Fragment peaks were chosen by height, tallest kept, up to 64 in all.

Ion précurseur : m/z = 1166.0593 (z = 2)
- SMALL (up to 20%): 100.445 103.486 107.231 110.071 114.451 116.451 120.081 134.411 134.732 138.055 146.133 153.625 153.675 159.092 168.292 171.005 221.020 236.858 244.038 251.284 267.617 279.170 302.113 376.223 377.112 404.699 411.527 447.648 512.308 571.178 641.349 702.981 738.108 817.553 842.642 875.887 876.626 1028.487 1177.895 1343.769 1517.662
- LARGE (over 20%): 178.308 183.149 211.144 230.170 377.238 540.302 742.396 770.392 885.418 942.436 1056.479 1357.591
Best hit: (+229.16)-FYTEDGNWDLVGNNTPIF - 0.99
Error: -0.8 ppm; Explained intensity: 47%; Backbone bonds with an ion: 10 of 17; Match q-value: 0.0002; Peptide ends: one end was not made by the enzyme
Marked peaks: F immonium 120.081; W immonium 159.092; cleaved tag 230.170; y2 279.170; y3 376.223; b1 377.238; a2 512.308; b2 540.302; b3 641.349; a4 742.396; b4 770.392; b5 885.418; b6 942.436; a7 1028.487; b7 1056.479; b9 1357.591

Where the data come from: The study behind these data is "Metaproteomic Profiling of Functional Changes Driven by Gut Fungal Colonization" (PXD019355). The sample was prepared from Mus musculus. Sample details: material: jejunal tissue. The peptides result from digestion with trypsin. MS instrument: Orbitrap Fusion Lumos | fragmentation: HCD.